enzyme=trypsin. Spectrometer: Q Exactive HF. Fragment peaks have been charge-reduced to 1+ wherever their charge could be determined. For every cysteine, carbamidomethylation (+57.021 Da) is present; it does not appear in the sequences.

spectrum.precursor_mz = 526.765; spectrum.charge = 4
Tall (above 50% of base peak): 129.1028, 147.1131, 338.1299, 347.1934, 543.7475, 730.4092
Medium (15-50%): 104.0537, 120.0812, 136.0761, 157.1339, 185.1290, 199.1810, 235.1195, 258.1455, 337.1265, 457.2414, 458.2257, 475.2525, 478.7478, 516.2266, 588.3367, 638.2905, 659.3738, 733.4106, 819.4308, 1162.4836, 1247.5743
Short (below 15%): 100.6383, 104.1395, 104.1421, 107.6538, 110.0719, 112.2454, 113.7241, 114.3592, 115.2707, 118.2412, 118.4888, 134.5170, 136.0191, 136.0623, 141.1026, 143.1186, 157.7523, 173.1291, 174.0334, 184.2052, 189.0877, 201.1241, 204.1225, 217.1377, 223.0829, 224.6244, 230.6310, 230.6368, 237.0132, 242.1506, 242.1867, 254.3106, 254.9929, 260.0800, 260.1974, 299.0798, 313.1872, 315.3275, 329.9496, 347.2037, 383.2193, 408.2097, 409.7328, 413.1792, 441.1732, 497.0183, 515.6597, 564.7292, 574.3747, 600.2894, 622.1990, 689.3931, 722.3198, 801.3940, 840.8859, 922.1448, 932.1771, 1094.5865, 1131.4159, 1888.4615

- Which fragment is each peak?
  {"147.1131": "y1 +K", "347.1934": "y3 +AE", "475.2525": "y4 +Q", "588.3367": "y5 +I", "659.3738": "y6 +A", "730.4092": "y7 +A", "189.0877": "b2 +ST", "441.1732": "b4 +DH", "516.2266": "b9++", "1162.4836": "b10 +M", "638.2905": "b11++ +I", "129.1028": "y1-H2O", "258.1455": "y2-H2O", "457.2414": "y4-H2O", "458.2257": "y4-NH3", "413.1792": "a4", "242.1506": "internal VAA", "313.1872": "internal AIQ", "722.3198": "internal PKYSDM", "104.0537": "imm. M", "110.0719": "imm. H", "136.0761": "imm. Y"}

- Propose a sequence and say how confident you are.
  STDHPKYSDMIVAAIQAEK
Match probability: 99%
Next best: n/a